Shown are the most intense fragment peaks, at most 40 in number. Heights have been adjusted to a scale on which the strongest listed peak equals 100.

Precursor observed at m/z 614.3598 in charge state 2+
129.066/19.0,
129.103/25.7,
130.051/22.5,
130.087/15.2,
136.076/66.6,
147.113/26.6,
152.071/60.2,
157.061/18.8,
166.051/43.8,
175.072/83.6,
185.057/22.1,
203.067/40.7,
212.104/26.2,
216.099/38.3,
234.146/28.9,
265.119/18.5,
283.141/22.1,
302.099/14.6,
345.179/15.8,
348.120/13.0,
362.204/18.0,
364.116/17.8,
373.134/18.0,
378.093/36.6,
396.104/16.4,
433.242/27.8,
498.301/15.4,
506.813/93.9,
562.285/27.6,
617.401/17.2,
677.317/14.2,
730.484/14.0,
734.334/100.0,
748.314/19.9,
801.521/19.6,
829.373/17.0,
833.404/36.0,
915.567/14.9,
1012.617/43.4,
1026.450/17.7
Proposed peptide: TNPNAIKTIQK, 0.99
Mods: none
Chemical formula: C53H94N16O17
Measured neutral mass: 1226.705 Da
Order not shown by the fragments: T1-N2, K7-Q10
Matched peaks:
147.113	y1
617.401	y5
730.484	y6
801.521	y7
915.567	y8
1012.617	y9
506.813	y9 2+
216.099	b2
129.103	y1-H2O
130.087	y1-NH3
498.301	y9-NH3 2+
283.141	int. PNA

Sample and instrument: This one is from Homo sapiens. Cleavage enzyme: trypsin. Measured on Q Exactive (HCD).